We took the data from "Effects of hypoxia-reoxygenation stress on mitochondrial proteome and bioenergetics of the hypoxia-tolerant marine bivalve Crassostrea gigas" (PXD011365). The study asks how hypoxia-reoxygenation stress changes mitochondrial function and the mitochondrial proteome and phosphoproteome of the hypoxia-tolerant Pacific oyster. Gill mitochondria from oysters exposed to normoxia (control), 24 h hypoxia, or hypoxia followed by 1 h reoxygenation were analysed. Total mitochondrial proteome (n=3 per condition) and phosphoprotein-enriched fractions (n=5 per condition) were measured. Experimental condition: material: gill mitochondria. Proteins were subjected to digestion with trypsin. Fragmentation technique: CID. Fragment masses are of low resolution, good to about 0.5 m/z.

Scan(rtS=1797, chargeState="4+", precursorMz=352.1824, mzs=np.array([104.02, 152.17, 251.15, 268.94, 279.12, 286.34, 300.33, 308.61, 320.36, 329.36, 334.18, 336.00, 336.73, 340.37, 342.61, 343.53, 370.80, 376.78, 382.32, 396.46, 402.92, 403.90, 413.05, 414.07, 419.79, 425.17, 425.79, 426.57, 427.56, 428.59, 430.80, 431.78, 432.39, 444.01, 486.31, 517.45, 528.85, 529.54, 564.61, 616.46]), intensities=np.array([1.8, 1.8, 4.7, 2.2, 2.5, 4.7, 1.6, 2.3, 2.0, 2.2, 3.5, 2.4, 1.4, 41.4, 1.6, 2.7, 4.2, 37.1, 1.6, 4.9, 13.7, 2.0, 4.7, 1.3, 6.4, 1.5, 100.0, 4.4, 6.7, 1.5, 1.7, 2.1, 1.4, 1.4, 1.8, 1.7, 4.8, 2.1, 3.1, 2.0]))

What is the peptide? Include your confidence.
1) MFAGHVFPSERK (99%)

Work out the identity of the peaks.
251.15: a2; 279.12: b2; 376.78: y10+++; 425.79: y11+++; 431.78: y7++; 528.85: y9++; 616.46: y5

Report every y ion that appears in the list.
y5, y7, y9, y10 and y11.